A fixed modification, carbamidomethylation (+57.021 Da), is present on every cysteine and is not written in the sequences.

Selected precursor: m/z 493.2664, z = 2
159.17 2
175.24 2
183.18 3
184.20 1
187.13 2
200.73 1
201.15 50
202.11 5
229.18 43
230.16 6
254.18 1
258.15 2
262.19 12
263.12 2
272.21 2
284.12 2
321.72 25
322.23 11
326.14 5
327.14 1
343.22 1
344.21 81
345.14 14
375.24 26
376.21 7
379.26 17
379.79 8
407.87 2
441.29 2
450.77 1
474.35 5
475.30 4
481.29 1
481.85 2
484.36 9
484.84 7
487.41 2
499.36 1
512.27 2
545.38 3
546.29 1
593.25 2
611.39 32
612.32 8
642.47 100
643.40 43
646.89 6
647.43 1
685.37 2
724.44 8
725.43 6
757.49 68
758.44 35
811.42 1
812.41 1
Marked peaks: 201.15 [a2] | 229.18 [b2] | 262.19 [y2] | 321.72 [y6++] | 326.14 [b3-H2O] | 344.21 [b3] | 375.24 [y3] | 376.21 [y3 M+1] | 379.26 [y7++] | 441.29 [b4] | 474.35 [y4] | 484.36 [prec-H2O++] | 512.27 [b5] | 545.38 [y5] | 546.29 [y5 M+1] | 611.39 [b6] | 612.32 [b6 M+1] | 642.47 [y6] | 643.40 [y6 M+1] | 724.44 [b7] | 757.49 [y7] | 758.44 [y7 M+1]
Proposed peptide: DLDPAVLSR (99%)
PTMs: none
Molecular formula: C42H72N12O15
Precursor error: -5.8 ppm
Explained intensity: 85%
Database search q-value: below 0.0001
From protein: TauD/TfdA-like domain-containing protein (AB1Y20_009314, A0AB34K0D8)
Location: 222-230
Stretches of unproven order: D1-L2, S8-R9

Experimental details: The sample analysed here came from Prymnesium parvum. Experimental condition: strain: 12B1; material: lyophilized cell pellet; extract: tryptic peptides (urea/SDS lysate). Peptides were generated by digestion with trypsin. Acquired on Orbitrap Fusion with CID. The fragment scans are low resolution (about ±0.5 m/z).